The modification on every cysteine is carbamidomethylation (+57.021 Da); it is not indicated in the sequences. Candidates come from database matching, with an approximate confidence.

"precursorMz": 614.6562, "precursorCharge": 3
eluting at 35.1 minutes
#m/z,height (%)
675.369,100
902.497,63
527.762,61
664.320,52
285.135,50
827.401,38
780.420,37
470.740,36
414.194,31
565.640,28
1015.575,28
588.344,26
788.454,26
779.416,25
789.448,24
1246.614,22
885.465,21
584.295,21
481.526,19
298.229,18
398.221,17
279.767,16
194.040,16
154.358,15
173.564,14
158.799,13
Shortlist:
- FHIEHYLNLSAQ[+0.9840]GIAK (probable)
Chemical formula: C85H128N22O24
Monoisotopic mass: 1840.9472 Da
Mass error: -0.2 ppm
Intensity explained: 68%
Bonds covered: 8 of 15
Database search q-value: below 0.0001
Protein: AI-2 transport protein TqsA (tqsA, A0A0D8FUB6)
Position in protein: 126-141
Taxon: Ferrimicrobium acidiphilum
Precursor neutral mass: 1840.947 Da
Assigned peaks: 285.135 [b2], 398.221 [b3], 414.194 [b6(2+)], 470.740 [b7(2+)], 527.762 [b8(2+)], 584.295 [b9(2+)], 588.344 [y6], 664.320 [b5], 675.369 [y7], 779.416 [y14(2+)], 788.454 [y8], 885.465 [y9-NH3], 902.497 [y9], 1015.575 [y10]

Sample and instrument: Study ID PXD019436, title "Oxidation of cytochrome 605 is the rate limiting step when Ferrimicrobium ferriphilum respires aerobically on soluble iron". The sample is from Ferrimicrobium acidiphilum DSM 19497. Sample conditions: strain: DSM 19497; material: cells. Protein digestion was performed with trypsin. The spectra come from Orbitrap Fusion, and fragmentation was by HCD.